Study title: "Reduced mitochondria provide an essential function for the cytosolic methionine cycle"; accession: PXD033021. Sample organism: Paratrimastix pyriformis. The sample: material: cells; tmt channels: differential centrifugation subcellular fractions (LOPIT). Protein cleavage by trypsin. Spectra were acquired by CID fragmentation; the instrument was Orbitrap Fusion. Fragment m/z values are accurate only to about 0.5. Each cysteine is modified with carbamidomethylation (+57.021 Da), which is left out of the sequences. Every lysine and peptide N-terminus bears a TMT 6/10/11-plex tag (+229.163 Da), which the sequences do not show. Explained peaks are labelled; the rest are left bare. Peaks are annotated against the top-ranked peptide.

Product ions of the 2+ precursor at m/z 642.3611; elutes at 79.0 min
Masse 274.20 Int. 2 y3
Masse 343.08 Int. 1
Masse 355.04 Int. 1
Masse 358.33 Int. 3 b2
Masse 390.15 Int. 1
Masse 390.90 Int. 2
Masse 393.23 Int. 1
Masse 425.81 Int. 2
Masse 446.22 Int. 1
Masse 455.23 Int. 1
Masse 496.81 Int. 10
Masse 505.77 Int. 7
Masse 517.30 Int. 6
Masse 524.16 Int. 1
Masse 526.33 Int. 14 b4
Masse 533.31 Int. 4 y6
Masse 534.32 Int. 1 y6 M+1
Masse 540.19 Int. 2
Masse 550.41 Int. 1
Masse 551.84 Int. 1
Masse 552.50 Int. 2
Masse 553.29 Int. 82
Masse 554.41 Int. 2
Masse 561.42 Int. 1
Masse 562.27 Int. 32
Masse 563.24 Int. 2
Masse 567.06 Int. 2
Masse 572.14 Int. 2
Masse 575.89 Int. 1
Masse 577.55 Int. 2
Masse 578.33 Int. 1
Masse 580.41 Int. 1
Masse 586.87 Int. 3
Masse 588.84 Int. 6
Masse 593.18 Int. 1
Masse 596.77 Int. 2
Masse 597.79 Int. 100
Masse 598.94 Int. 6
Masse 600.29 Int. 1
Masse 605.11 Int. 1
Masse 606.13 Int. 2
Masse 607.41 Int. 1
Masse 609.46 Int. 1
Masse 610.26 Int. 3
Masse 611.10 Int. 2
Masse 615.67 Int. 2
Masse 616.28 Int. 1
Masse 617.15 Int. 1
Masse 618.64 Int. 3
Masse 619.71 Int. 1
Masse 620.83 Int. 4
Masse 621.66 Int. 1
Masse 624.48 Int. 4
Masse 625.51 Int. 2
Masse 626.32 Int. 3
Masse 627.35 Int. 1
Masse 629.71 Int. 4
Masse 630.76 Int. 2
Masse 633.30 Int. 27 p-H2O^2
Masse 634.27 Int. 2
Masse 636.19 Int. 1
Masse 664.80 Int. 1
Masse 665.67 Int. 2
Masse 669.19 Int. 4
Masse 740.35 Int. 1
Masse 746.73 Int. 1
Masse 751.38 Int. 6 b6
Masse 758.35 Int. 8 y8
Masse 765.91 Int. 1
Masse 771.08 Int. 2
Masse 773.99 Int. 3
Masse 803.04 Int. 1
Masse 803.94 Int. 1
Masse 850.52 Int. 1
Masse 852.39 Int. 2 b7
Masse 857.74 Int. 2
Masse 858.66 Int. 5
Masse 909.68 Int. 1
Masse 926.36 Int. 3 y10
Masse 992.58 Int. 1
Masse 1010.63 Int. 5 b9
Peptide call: GAPAPQTGTLAA (80%)
Neutral mass: 1282.708 Da